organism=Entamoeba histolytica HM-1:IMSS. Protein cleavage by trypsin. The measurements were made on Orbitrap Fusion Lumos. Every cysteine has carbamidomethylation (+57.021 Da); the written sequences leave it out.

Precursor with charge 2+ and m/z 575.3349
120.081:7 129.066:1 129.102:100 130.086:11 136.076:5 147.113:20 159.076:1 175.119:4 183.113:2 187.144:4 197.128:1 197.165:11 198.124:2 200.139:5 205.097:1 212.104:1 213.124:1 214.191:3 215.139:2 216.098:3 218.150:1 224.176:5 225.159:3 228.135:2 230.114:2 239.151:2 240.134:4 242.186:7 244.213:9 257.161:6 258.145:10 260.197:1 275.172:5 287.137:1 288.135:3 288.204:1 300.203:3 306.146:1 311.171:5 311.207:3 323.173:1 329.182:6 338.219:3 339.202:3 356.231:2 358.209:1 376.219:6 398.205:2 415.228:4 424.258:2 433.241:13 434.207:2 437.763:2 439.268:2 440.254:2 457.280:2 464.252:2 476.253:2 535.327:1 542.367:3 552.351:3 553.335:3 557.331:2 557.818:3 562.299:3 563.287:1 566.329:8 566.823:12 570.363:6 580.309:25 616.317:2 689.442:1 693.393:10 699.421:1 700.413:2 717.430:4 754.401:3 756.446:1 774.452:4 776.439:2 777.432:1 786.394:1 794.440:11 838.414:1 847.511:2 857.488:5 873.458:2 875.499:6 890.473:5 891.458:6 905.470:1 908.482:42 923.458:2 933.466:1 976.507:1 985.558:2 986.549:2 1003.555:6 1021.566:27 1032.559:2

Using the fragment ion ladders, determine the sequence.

For the precursor at m/z 575.3349 in charge state 2+, the neutral mass is 1148.655 Da.

For the y series, read from the C-terminus and start from water plus a proton (19.018):
y1 147.113: +128.095 = K
y2 275.172: +128.059 = Q
y3 376.219: +101.047 = T
y4 433.241: +57.022 = G
y5 580.309: +147.068 = F
y6 693.393: +113.084 = L/I
y7 794.440: +101.047 = T
y8 908.482: +114.042 = N
y9 1021.566: +113.084 = L/I
End of the y ladder to MH+: 128.10 = K

From the N-terminus, the b series, with one proton (1.007) as its origin:
b2 242.186: +241.179 = a gap that fits K + L/I (order open)
b3 356.231: +114.045 = N
b4 457.280: +101.049 = T
b5 570.363: +113.083 = L/I
b6 717.430: +147.067 = F
b7 774.452: +57.022 = G
b8 875.499: +101.047 = T
b9 1003.555: +128.056 = Q
Gap between the last b ion and the whole peptide (MH+, less water): 128.10 = K

Peptide: KLNTIFGTQK | calculated mass: 1148.655 Da. The masses do not tell L from I, so that choice is not read from the ladders.

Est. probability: 99%
Matched peaks:
120.08: Imm-F
129.10: y1-H2O
130.09: y1-NH3
147.11: y1
159.08: internal-GT
187.14: internal-TI-CO
197.13: internal-TI-H2O
200.14: internal-LN-CO
205.10: internal-FG
212.10: internal-TQ-H2O
214.19: a2
215.14: internal-TI
216.10: internal-NT
224.18: b2-H2O
225.16: b2-NH3
228.14: internal-LN
230.11: internal-TQ
242.19: b2
257.16: y2-H2O
258.15: y2-NH3
275.17: y2
287.14: internal-GTQ
288.14: internal-FGT-H2O
306.15: internal-FGT
311.17: internal-LNT-H2O
329.18: internal-LNT
338.22: b3-H2O
339.20: b3-NH3
356.23: b3
358.21: y3-H2O
376.22: y3
415.23: y4-H2O
433.24: y4
434.21: internal-FGTQ
439.27: b4-H2O
440.25: b4-NH3
457.28: b4
476.25: internal-NTIF
542.37: a5
552.35: b5-H2O
553.34: b5-NH3
562.30: y5-H2O
563.29: y5-NH3
566.33: prec-H2O++
566.82: prec-NH3++
570.36: b5
580.31: y5
693.39: y6
699.42: b6-H2O
717.43: b6
756.45: b7-H2O
774.45: b7
794.44: y7
857.49: b8-H2O
875.50: b8
890.47: y8-H2O
891.46: y8-NH3
908.48: y8
1003.56: b9
1021.57: y9